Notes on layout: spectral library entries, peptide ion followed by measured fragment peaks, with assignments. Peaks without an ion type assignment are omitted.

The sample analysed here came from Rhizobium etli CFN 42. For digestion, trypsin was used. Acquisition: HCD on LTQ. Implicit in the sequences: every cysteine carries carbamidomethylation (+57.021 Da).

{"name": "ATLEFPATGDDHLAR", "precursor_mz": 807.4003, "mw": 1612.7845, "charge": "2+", "mz": [110.072, 120.081, 169.097, 173.092, 175.119, 187.145, 215.139, 223.156, 243.135, 246.157, 251.150, 268.166, 286.176, 344.182, 387.223, 390.204, 397.209, 415.219, 442.717, 496.300, 517.756, 526.761, 534.294, 544.277, 562.290, 600.295, 611.327, 783.376, 884.423, 955.461, 1034.504, 1052.514, 1181.583, 1199.585, 1310.620, 1328.626], "intensity": [72, 31, 25, 39, 95, 28, 51, 26, 122, 26, 31, 194, 27, 43, 41, 41, 41, 126, 23, 170, 22, 166, 22, 27, 24, 61, 82, 107, 93, 125, 47, 1000, 44, 189, 21, 69], "ion": ["H immonium", "F immonium", "int(PA)", "b2", "y1", "int(TL-CO)", "int(TL)", "int(HL-CO)", "int(LE)", "y2", "int(HL)", "b3-H2O", "b3", "int(TLE)", "a4", "int(LEF)", "b4-H2O", "b4", "y8^2", "y4", "y10-H2O^2", "y10^2", "a5", "b5-H2O", "b5", "y11^2", "y5", "y7", "y8", "y9", "y10-H2O", "y10", "y11-H2O", "y11", "y12-H2O", "y12"]}
ID confidence: confident